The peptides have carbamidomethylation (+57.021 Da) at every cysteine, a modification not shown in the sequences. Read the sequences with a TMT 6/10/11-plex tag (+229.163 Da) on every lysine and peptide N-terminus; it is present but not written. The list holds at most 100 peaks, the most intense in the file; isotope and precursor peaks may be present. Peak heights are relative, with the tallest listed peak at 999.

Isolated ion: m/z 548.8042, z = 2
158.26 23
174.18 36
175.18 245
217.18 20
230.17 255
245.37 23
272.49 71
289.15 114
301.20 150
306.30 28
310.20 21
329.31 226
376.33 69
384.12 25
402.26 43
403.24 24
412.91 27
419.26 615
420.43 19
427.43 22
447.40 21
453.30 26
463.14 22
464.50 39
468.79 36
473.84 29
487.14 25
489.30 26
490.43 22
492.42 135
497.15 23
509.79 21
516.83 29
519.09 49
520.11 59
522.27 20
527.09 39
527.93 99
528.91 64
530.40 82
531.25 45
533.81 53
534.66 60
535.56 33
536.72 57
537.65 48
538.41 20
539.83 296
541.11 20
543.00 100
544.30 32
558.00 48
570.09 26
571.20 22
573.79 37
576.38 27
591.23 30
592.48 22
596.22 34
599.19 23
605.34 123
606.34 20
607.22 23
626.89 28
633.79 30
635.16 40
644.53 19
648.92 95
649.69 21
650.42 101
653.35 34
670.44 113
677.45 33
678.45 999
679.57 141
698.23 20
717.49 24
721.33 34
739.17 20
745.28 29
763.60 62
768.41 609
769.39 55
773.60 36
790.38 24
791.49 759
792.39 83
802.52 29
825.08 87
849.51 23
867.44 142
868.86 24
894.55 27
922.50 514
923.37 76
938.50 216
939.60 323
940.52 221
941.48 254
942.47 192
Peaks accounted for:
- y1, 175.18
- y2, 306.30
- y3, 419.26
- y5, 605.34
- y6, 768.41
- b1, 329.31
- b2, 492.42
- b4, 678.45
- b5, 791.49
- b6, 922.50
- y2-NH3, 289.15
- y3-NH3, 402.26
- y4-H2O, 530.40
- a1, 301.20
- a4, 650.42
- prec-H2O++, 539.83
- y3 iso1, 420.43
- y5 iso1, 606.34
- b4 iso1, 679.57
- y6 iso1, 769.39
- b5 iso1, 792.39
- b6 iso1, 923.37
Leading candidate: VYGELMR
How sure: very likely, 95%
Close rivals: none found
Modified residues: only the fixed ones | Elemental formula: C46[13C]4H82N11[15N]O13S | Precursor mass error: -1.0 ppm | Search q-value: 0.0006 | Protein match: Formin-binding protein 1-like (FNBP1L, Q5T0N5) | Observed mass: 1095.594 Da | Residues whose order the peaks leave open: G3-E4

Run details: Biological source: Homo sapiens. Protease for the digest: trypsin. Instrument = Orbitrap Fusion Lumos; fragmentation = CID. The fragment scans are low resolution (about ±0.5 m/z).